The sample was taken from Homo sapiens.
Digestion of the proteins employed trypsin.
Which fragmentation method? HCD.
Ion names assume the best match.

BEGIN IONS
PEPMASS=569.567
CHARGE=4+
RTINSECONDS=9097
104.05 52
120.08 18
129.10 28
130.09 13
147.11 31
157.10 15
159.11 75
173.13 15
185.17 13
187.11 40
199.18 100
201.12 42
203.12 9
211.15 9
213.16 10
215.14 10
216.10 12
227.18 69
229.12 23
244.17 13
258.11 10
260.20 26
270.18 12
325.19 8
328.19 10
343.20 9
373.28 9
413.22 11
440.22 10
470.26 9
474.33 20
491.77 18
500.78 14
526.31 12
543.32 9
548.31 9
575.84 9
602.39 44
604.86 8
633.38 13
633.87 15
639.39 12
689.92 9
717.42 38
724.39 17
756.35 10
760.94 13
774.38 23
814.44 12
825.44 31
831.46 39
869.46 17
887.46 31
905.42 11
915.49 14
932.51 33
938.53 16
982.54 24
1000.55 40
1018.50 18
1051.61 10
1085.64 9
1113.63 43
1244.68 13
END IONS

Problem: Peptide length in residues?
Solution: 22 amino acid residues.

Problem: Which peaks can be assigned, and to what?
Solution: imm(M) at 104.05; y1-H2O at 129.10; y1-NH3 at 130.09; y1 at 147.11; internal-LS-CO at 173.13; a2 at 199.18; internal-LS at 201.12; internal-TI at 215.14; internal-TN at 216.10; b2 at 227.18; y2 at 260.20; internal-GATI at 343.20; y3 at 373.28; y4 at 474.33; b10-H2O^2 at 491.77; b10^2 at 500.78; b11-H2O^2 at 548.31; y6 at 602.39; y7 at 717.42; y8-NH3 at 814.44; y8 at 831.46; y9-NH3 at 915.49; y9 at 932.51; b10-H2O at 982.54; b10 at 1000.55; a11 at 1085.64; b11 at 1113.63; b12 at 1244.68

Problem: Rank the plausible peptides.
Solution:
1. ILLSSGRDASLMVTNDGATILK (confidence 99%)

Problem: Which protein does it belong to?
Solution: T-complex protein 1 subunit beta (CCT2, P78371), residues 51 to 72.

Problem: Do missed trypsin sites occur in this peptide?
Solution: The number of missed sites is 1: after R7.

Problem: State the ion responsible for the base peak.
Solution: Peak at m/z 199.18, assigned a2: the first 2 residues (IL), charge 1+, minus CO.